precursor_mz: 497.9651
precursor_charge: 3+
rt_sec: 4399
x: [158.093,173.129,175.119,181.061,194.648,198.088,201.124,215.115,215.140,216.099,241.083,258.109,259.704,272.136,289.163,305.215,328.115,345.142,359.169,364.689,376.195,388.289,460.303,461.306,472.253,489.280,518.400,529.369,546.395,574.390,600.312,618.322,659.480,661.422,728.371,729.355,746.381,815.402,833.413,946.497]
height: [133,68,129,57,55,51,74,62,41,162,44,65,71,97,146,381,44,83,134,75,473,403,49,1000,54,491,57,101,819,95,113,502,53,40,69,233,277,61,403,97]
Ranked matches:
- LK[+304.2071]LSQELSGGR, confident
PTMs: a TMTpro tag on K2 | Formula: C58[13C]7H115N17[15N]2O20 | Calculated mass: 1490.8741 Da | Precursor error: -0.4 ppm | Protein match: Actin-related protein 3B (Actr3b, Q641P0) | Position in protein: 347-357 | Species: Mus musculus | Order not shown by the fragments: L1-K2
Fragment matches:
ion	m/z
y1-NH3	158.093
int LS-CO	173.129
y1	175.119
int SQ-H2O	198.088
int LS	201.124
y2-NH3	215.115
int SQ	216.099
int QE	258.109
y3-NH3	272.136
y3	289.163
whole tag	305.215
int SQE	345.142
y4-NH3	359.169
y7-H2O++	364.689
y4	376.195
y5-NH3	472.253
y5	489.280
a2	518.400
b2-NH3	529.369
b2	546.395
y6-H2O	600.312
y6	618.322
b3	659.480
y7-H2O	728.371
y7-NH3	729.355
y7	746.381
y8-H2O	815.402
y8	833.413
y9	946.497

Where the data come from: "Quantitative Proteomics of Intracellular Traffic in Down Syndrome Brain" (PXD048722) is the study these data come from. Material from Mus musculus was analysed. Recorded for this sample: strain: Ts65Dn x B6C3F1 offspring; material: cerebral cortex synaptic fraction; extract: Triton-insoluble synaptic fraction. Proteolysis: trypsin. Data were collected on Orbitrap Fusion.